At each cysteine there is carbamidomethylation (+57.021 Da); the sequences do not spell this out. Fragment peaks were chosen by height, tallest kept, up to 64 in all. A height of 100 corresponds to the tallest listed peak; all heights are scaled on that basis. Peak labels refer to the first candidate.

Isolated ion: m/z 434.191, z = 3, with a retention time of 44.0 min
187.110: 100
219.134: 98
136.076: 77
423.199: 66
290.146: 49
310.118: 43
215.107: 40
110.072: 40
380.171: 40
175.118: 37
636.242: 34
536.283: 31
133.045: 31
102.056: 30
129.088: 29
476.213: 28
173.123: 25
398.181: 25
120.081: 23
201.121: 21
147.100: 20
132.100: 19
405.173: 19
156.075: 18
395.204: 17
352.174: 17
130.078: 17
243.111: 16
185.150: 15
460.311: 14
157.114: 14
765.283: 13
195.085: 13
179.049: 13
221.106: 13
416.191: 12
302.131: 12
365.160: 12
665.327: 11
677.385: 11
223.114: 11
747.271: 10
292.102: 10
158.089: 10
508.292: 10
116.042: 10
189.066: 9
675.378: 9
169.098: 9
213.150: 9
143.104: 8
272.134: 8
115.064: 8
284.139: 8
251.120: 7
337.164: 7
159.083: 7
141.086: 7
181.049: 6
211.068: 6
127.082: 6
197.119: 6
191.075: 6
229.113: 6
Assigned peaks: {"y_1 +R": 175.118, "y_2 +D": 290.146, "y_3 +D": 405.173, "y_4 +A": 476.213, "y_5 +C": 636.242, "y_6 +E": 765.283, "b_3 +HGD": 310.118, "b_4 +L": 423.199, "b_5 +L": 536.283, "b_6 +E": 665.327, "y_2-H2O": 272.134, "y_6-H2O": 747.271, "b_3-H2O": 292.102, "a_4": 395.204, "a_5": 508.292, "imm. E": 102.056, "imm. H": 110.072}
Call: HGDLLECADDR
Probability correct: 0.99
Calculated monoisotopic mass: 1299.5514 Da
Share of listed intensity explained: 34%
Cleavage: one end was not made by the enzyme

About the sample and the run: Sample species: Homo sapiens. The study asks whether the salivary proteome differs between Parkinson's disease patients and age- and sex-matched healthy controls, as a potential source of biomarkers. Saliva from 24 patients and 15 controls was analysed by label-free LC-MS/MS, and upstream regulators were predicted. Experimental condition: material: saliva. The digest was prepared with trypsin. Instrument = Q Exactive.